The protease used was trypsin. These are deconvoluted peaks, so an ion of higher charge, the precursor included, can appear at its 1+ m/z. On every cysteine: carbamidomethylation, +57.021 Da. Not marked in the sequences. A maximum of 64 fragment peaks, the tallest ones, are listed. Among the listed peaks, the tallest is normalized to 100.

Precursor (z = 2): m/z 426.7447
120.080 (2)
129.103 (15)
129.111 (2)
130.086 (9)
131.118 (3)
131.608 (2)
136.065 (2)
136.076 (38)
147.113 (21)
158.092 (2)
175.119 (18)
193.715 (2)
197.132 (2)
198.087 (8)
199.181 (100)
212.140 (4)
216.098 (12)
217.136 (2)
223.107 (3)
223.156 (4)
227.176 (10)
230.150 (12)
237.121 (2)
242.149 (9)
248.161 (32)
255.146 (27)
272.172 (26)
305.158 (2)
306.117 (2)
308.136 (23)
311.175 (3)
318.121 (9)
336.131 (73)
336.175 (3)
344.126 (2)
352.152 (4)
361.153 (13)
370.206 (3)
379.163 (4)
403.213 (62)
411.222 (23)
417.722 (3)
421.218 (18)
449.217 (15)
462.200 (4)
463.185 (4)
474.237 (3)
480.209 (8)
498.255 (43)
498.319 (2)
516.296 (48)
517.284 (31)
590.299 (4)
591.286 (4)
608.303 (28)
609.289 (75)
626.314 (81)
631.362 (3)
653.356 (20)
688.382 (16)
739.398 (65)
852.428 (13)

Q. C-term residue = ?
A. Lysine, K.

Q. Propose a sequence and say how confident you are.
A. {"LLQSYTK": "very strong"}

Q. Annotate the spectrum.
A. 199.181 a2, 626.314 y5, 609.289 y5-NH3, 739.398 y6, 498.255 y4, 136.076 imm Y, 248.161 y2, 608.303 y5-H2O, 411.222 y3, 147.113 y1, 129.103 y1-H2O, 361.153 int. QSY-H2O, 230.150 y2-H2O, 216.098 int. QS, 227.176 b2, 242.149 int. LQ, 130.086 y1-NH3, 198.087 int. QS-H2O, 480.209 int. QSYT, 379.163 int. QSY, 352.152 int. SYT, 370.206 y6++

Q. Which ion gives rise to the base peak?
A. The signal at m/z 199.181 is annotated a2: the first 2 residues (LL), charge 1+, minus CO.

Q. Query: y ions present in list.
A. y1, y2, y3, y4, y5 and y6.

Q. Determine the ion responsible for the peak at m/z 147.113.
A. Identity of m/z 147.113: y1 - the last residue (K), charge 1+.